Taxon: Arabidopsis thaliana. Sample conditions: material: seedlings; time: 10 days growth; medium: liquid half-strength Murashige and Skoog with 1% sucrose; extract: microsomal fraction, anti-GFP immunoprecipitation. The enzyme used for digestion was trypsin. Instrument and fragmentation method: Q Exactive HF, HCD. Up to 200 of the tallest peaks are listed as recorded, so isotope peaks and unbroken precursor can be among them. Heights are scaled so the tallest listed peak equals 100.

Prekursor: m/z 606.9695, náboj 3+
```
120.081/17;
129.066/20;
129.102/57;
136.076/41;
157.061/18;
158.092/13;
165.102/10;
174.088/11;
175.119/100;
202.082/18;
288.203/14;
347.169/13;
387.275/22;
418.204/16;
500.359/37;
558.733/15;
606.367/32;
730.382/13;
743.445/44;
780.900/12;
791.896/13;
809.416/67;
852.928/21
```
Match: NSGTDRDQTTNELVIR
Estimated probability: 0.99
Monoisotopic mass: 1817.8868 Da
Precursor error: -0.1 ppm
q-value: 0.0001
Precursor neutral mass: 1817.887 Da
Stretches of unproven order: D5-T10, N11-E12
Assigned peaks: {"175.119": "y1", "288.203": "y2", "387.275": "y3", "500.359": "y4", "743.445": "y6", "730.382": "y12^2", "780.900": "y13^2", "809.416": "y14^2", "852.928": "y15^2", "202.082": "b2", "158.092": "y1-NH3", "174.088": "a2"}